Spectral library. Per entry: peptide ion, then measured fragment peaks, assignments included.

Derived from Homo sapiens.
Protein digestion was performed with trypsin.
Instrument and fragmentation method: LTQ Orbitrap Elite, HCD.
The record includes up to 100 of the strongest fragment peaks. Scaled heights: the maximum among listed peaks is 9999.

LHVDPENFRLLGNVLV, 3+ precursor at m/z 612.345
mz[120.081]=316 (immonium F)
mz[129.101]=267
mz[136.075]=229
mz[138.066]=125
mz[139.520]=125
mz[166.061]=1748
mz[166.078]=176
mz[172.071]=182 (internal-GN)
mz[178.133]=273
mz[185.164]=518
mz[199.180]=370
mz[207.159]=234
mz[209.139]=439 (internal-HV-CO)
mz[223.155]=1420 (a2)
mz[231.170]=2312 (y2)
mz[234.123]=2209
mz[237.134]=543 (internal-HV)
mz[243.134]=169
mz[248.159]=209
mz[251.150]=9999 (b2)
mz[251.177]=127
mz[332.208]=184 (b3-H2O)
mz[334.148]=188
mz[350.218]=3469 (b3)
mz[352.161]=1103 (internal-HVD)
mz[380.153]=330
mz[465.245]=3825 (b4)
mz[521.274]=252
mz[546.265]=165 (b9-NH3^2)
mz[554.337]=158
mz[554.779]=286 (b9^2)
mz[597.322]=227
mz[602.806]=139 (b10-NH3^2)
mz[639.831]=160
mz[644.312]=174 (internal-PENFR)
mz[653.859]=241
mz[667.862]=646 (b11^2)
mz[678.833]=135
mz[682.866]=207
mz[687.361]=139
mz[687.861]=228 (b12-NH3^2)
mz[688.349]=149
mz[691.341]=182 (b6)
mz[696.373]=1415 (b12^2)
mz[696.861]=2756
mz[730.886]=232
mz[732.383]=303
mz[732.885]=485
mz[735.877]=218
mz[739.398]=814
mz[744.387]=332 (b13-H2O^2)
mz[744.890]=446 (b13-H2O^2 isotope)
mz[745.378]=314
mz[746.390]=594
mz[753.395]=7211 (b13^2)
mz[780.422]=134
mz[780.926]=173
mz[788.932]=903
mz[794.423]=151 (b14-NH3^2)
mz[802.929]=1564 (b14^2)
mz[805.391]=123
mz[815.451]=179
mz[819.357]=185
mz[820.372]=132
mz[831.329]=196
mz[870.468]=195
mz[918.427]=206
mz[927.498]=233
mz[944.431]=165
mz[971.499]=143
mz[1013.555]=382
mz[1041.547]=3271
mz[1057.486]=166
mz[1058.557]=256
mz[1084.585]=154
mz[1108.546]=133 (b9)
mz[1112.619]=2317
mz[1128.590]=249
mz[1129.574]=180
mz[1139.571]=182
mz[1140.612]=2057
mz[1156.575]=1894
mz[1158.597]=292
mz[1225.700]=292
mz[1227.644]=1345
mz[1238.604]=124
mz[1253.700]=360
mz[1255.269]=140
mz[1255.643]=3715
mz[1326.714]=1272
mz[1327.699]=854
mz[1328.722]=316
mz[1354.714]=979
mz[1356.684]=147
mz[1368.731]=142
mz[1369.734]=147
mz[1467.771]=184
mz[1478.781]=133
mz[1505.802]=431
mz[1506.786]=417
Confidence in the match: 99%

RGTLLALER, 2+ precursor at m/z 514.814
mz[130.086]=124
mz[130.098]=208
mz[133.097]=138
mz[140.081]=317
mz[154.061]=190
mz[157.108]=1209 (y1-H2O)
mz[158.093]=975 (y1-NH3)
mz[158.108]=157
mz[169.107]=238
mz[175.119]=7643 (y1)
mz[175.138]=225
mz[188.294]=118
mz[197.103]=397 (b2-NH3)
mz[214.125]=118
mz[243.133]=334 (internal-LE)
mz[252.098]=206
mz[256.129]=323
mz[269.125]=838
mz[271.176]=168 (b5^2)
mz[287.134]=1119 (y2-NH3)
mz[298.149]=196 (b3-NH3)
mz[304.162]=451 (y2)
mz[306.695]=236 (b6^2)
mz[315.176]=150 (b3)
mz[341.221]=155
mz[351.202]=140
mz[369.211]=155
mz[382.207]=202
mz[400.218]=502 (y3-NH3)
mz[411.224]=143
mz[417.242]=294 (y3)
mz[421.856]=121
mz[428.263]=691 (b4)
mz[453.245]=156
mz[484.291]=443
mz[485.289]=670
mz[488.282]=914 (y4)
mz[492.316]=165
mz[492.800]=1362
mz[497.296]=475
mz[505.809]=1015 (precursor-H2O^2)
mz[506.301]=9999 (precursor-NH3^2)
mz[512.094]=132
mz[524.320]=400 (b5-NH3)
mz[541.345]=1622 (b5)
mz[553.339]=148
mz[584.388]=730 (a6)
mz[595.356]=863 (b6-NH3)
mz[601.367]=928 (y5)
mz[612.382]=3605 (b6)
mz[680.446]=272
mz[697.472]=1439 (a7)
mz[708.440]=497 (b7-NH3)
mz[714.457]=574 (y6)
mz[725.466]=2421 (b7)
mz[809.495]=518
mz[810.484]=251
mz[815.495]=781 (y7)
mz[826.512]=2104 (a8)
mz[837.481]=678 (b8-NH3)
mz[854.303]=200
mz[854.508]=3693 (b8)
mz[854.704]=253
mz[871.535]=265
mz[872.519]=3645 (y8)
mz[882.510]=301
mz[952.549]=153
mz[969.570]=1943
Confidence in the match: 99%

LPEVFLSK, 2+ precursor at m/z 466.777
mz[120.081]=876 (immonium F)
mz[129.102]=1334 (y1-H2O)
mz[130.086]=901 (y1-NH3)
mz[131.080]=146
mz[147.113]=1455 (y1)
mz[159.091]=102
mz[166.086]=167
mz[173.125]=112
mz[183.149]=1030 (a2)
mz[198.121]=116
mz[199.108]=1998 (internal-PE-CO)
mz[201.123]=296 (internal-LS)
mz[211.144]=493 (b2)
mz[216.134]=471 (y2-H2O)
mz[227.075]=187
mz[227.102]=2815 (internal-PE)
mz[229.118]=319 (internal-EV)
mz[233.165]=172 (internal-FL-CO)
mz[234.144]=2435 (y2)
mz[247.143]=329 (internal-VF)
mz[261.159]=254 (internal-FL)
mz[326.122]=149
mz[326.170]=2107 (internal-PEV)
mz[340.185]=297 (b3)
mz[347.228]=1344 (y3)
mz[348.187]=214
mz[358.176]=287 (internal-EVF-H2O)
mz[360.224]=249 (internal-VFL)
mz[376.186]=899 (internal-EVF)
mz[392.227]=118
mz[401.226]=659 (y7-H2O^2)
mz[410.233]=9999 (y7^2)
mz[411.254]=117
mz[439.255]=211 (b4)
mz[445.246]=590
mz[447.258]=175 (internal-VFLS)
mz[473.238]=1459 (internal-PEVF)
mz[489.265]=180
mz[494.295]=2024 (y4)
mz[558.329]=1011 (a5)
mz[575.353]=140 (y5-H2O)
mz[576.300]=135
mz[584.295]=106
mz[586.322]=691 (b5)
mz[593.364]=3603 (y5)
mz[655.345]=172
mz[673.349]=288 (internal-PEVFLS)
mz[675.384]=113
mz[691.360]=104
mz[704.392]=725 (y6-H2O)
mz[722.407]=4848 (y6)
mz[782.325]=127
mz[801.442]=235 (y7-H2O)
mz[819.459]=3667 (y7)
Confidence in the match: 99%

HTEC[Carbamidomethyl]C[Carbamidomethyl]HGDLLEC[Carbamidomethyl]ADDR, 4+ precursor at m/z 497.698
mz[120.081]=3295
mz[129.065]=851
mz[129.102]=331
mz[133.043]=3928 (immonium C(cam))
mz[136.075]=1738
mz[158.091]=527 (y1-NH3)
mz[159.113]=800
mz[175.119]=3126 (y1)
mz[204.079]=678
mz[207.113]=313
mz[216.060]=272
mz[233.165]=749
mz[238.608]=332 (y4^2)
mz[239.113]=1475 (b2)
mz[249.158]=815
mz[272.068]=653
mz[272.172]=359
mz[290.146]=6750 (y2)
mz[309.618]=530 (y5-H2O^2)
mz[318.625]=939 (y5^2)
mz[338.145]=316
mz[374.146]=674
mz[399.142]=1162
mz[405.173]=4278 (y3)
mz[413.142]=943 (b6^2)
mz[441.652]=619 (b7^2)
mz[463.175]=308
mz[476.209]=5259 (y4)
mz[479.675]=381
mz[488.683]=514
mz[490.160]=5721 (b8-H2O^2)
mz[532.698]=1057
mz[533.203]=1098
mz[541.710]=5000
mz[544.246]=934
mz[546.702]=2053 (b9-H2O^2)
mz[555.708]=9999 (b9^2)
mz[561.282]=314
mz[593.714]=322
mz[598.250]=845
mz[603.243]=757 (b10-H2O^2)
mz[612.254]=1819 (b10^2)
mz[619.210]=565 (y5-NH3)
mz[631.283]=1669
mz[636.119]=396
mz[636.239]=5341 (y5)
mz[638.236]=438
mz[676.771]=1020 (b11^2)
mz[688.212]=477 (b5)
mz[716.311]=461
mz[733.337]=589
mz[747.266]=1540 (y6-H2O)
mz[759.207]=432
mz[765.280]=1667 (y6)
mz[766.273]=346
mz[778.357]=397
mz[860.262]=1168
mz[973.356]=345
mz[997.328]=556 (b8)
mz[1086.457]=357
mz[1110.412]=443 (b9)
Confidence in the match: 99%

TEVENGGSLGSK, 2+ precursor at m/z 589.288
mz[120.081]=2475
mz[129.103]=1581 (y1-H2O)
mz[130.065]=688
mz[136.076]=1406
mz[140.070]=1127
mz[147.112]=1457 (y1)
mz[159.091]=963
mz[168.065]=760
mz[183.113]=909 (internal-SL-H2O)
mz[185.090]=1009
mz[201.122]=1632 (internal-SL)
mz[203.103]=6747 (a2)
mz[229.118]=1318 (internal-EV)
mz[231.097]=9999 (b2)
mz[234.144]=1439 (y2)
mz[291.166]=2590 (y3)
mz[312.156]=826 (b3-H2O)
mz[330.163]=1078 (b3)
mz[376.183]=638
mz[404.247]=889 (y4)
mz[433.198]=693
mz[491.273]=914 (y5)
mz[496.311]=627
mz[546.287]=753
mz[605.320]=2656 (y7)
mz[702.348]=748 (y8-NH3)
mz[719.365]=3418 (y8)
mz[761.703]=748
mz[778.685]=725
mz[813.378]=782
mz[814.383]=885
mz[830.414]=1567
mz[831.388]=1742 (y9-NH3)
mz[848.411]=4155 (y9)
mz[859.375]=843
mz[930.445]=1393 (y10-NH3)
mz[947.472]=4267 (y10)
mz[1081.503]=793
Confidence in the match: 99%